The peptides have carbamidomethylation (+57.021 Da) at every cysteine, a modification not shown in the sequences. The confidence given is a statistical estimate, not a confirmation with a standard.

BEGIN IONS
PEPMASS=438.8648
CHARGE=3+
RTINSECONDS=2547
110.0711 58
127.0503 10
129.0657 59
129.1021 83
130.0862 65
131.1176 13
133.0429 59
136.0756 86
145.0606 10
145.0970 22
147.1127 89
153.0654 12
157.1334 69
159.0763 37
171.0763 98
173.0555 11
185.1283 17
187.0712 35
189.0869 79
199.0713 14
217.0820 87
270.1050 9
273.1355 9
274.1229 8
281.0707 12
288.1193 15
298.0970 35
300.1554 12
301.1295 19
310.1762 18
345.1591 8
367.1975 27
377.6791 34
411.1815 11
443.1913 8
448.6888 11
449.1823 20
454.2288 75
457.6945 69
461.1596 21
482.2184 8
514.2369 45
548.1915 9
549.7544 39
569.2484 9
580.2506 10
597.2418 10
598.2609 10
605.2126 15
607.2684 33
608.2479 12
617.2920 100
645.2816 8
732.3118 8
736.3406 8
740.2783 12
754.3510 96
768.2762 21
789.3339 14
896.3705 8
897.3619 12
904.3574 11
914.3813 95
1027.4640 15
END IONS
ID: TDALCHYSGYK (prob. 0.99)
PTMs: only the fixed ones
Theoretical neutral mass: 1313.5710 Da
Matched intensity: 82%
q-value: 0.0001
Taxon: Dehalobacter restrictus
Order not fixed by the main ion series: none
Peak annotations: imm H 110.0711, internal SG-H2O 127.0503, y1-H2O 129.1021, y1-NH3 130.0862, imm C(cam) 133.0429, imm Y 136.0756, internal SG 145.0606, y1 147.1127, internal AL-CO 157.1334, internal DA-CO 159.0763, internal AL 185.1283, internal DA 187.0712, a2 189.0869, b2-H2O 199.0713, b2 217.0820, b3-H2O 270.1050, internal HY-CO 273.1355, internal LC 274.1229, b3 288.1193, internal CH 298.0970, internal DAL 300.1554, internal HY 301.1295, y2 310.1762, internal ALC 345.1591, y3 367.1975, y6++ 377.6791, internal LCH 411.1815, y7-H2O++ 448.6888, y7-NH3++ 449.1823, y4 454.2288, y7++ 457.6945, internal CHY 461.1596, internal ALCH 482.2184, y8++ 514.2369, internal CHYS 548.1915, y9++ 549.7544, y10-H2O++ 598.2609, y10++ 607.2684, y5 617.2920, y6-H2O 736.3406, y6 754.3510, y7-H2O 896.3705, y7-NH3 897.3619, y7 914.3813, y8 1027.4640

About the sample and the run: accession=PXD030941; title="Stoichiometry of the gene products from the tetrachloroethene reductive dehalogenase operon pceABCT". This sample is of Dehalobacter restrictus origin. The peptides result from digestion with trypsin. The instrument was Orbitrap Exploris 480, and the fragmentation method was HCD.